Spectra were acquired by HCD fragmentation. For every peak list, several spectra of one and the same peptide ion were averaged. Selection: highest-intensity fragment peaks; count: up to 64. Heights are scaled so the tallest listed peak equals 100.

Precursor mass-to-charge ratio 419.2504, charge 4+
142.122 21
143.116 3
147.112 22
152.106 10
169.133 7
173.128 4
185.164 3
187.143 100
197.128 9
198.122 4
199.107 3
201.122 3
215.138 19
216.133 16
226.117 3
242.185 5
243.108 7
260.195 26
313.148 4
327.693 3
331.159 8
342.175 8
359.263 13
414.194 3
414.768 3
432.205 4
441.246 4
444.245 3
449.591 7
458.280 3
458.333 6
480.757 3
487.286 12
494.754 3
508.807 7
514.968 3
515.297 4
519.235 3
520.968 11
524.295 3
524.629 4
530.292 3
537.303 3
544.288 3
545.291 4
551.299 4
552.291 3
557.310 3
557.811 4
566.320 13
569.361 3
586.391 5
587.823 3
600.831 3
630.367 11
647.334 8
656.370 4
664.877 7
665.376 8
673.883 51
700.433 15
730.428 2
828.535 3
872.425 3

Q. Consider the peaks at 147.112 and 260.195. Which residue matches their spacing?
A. Measured gap 113.083 versus residue mass 113.084: a match to leucine or isoleucine (L/I).

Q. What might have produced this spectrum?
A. LTISKDTSKNQVVLK
Posterior probability: 0.99
Could also be: none

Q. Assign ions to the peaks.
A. y1 147.112; int. IS-CO 173.128; a2 187.143; b2-H2O 197.128; int. SK-H2O 198.122; int. IS 201.122; b2 215.138; int. SK 216.133; y2-H2O 242.185; int. NQ 243.108; y2 260.195; int. SKD-H2O 313.148; int. SKD 331.159; int. NQV 342.175; y3 359.263; y7(2+) 414.768; int. SKDT 432.205; int. NQVV 441.246; int. ISKD 444.245; y12(3+) 449.591; y8(2+) 458.280; y4 458.333; y13(3+) 487.286; y9(2+) 508.807; y14(3+) 520.968; y10-H2O(2+) 557.310; y10-NH3(2+) 557.811; y10(2+) 566.320; y5-NH3 569.361; y5 586.391; y11(2+) 630.367; y12-H2O(2+) 664.877; y12-NH3(2+) 665.376; y12(2+) 673.883; y6 700.433; y13(2+) 730.428; y7 828.535

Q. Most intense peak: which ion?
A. m/z: 187.143 | Ion: a2 | Description: the first 2 residues (LT), charge 1+, minus CO

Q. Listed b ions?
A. b2.